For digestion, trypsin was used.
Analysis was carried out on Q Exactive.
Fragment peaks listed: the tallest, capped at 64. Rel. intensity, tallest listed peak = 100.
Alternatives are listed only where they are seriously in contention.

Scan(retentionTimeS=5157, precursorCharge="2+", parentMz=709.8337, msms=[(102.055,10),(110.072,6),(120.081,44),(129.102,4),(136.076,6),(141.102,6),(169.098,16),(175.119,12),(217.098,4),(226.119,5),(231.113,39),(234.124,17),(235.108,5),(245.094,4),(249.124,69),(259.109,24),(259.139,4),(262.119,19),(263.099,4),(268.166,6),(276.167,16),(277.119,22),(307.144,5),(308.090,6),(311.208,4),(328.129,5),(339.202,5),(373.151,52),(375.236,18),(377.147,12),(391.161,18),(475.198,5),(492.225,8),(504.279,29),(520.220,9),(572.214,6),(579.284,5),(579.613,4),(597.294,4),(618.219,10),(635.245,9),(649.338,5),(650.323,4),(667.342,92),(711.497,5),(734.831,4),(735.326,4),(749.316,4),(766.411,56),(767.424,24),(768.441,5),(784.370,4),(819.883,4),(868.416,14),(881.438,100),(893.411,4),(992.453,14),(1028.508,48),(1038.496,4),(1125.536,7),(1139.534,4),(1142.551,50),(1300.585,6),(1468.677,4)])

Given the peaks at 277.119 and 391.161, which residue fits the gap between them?
Between the peaks lies a gap of 114.042, matching asparagine (N), for which the residue mass is 114.043.

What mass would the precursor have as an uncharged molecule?
It comes to 1417.653 Da, via (m/z − 1.00728) × 2.

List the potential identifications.
- EFNFDVYEVTR - very high, 99%

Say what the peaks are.
881.438 [y7] | 667.342 [y5] | 249.124 [a2] | 766.411 [y6] | 373.151 [b3-H2O] | 1142.551 [y9] | 1028.508 [y8] | 120.081 [imm(F)] | 504.279 [y4] | 259.109 [b2-H2O] | 277.119 [b2] | 262.119 [int(FN)] | 375.236 [y3] | 391.161 [b3] | 234.124 [int(FN-CO)] | 276.167 [y2] | 377.147 [int(NFD)] | 175.119 [y1] | 102.055 [a1] | 520.220 [b4-H2O] | 635.245 [b5-H2O] | 136.076 [imm(Y)] | 649.338 [y5-H2O] | 259.139 [y2-NH3]

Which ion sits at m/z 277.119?
Assignment for m/z 277.119: b2, i.e. the first 2 residues (EF), charge 1+.

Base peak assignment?
Assignment for m/z 881.438: y7, i.e. the last 7 residues (DVYEVTR), charge 1+.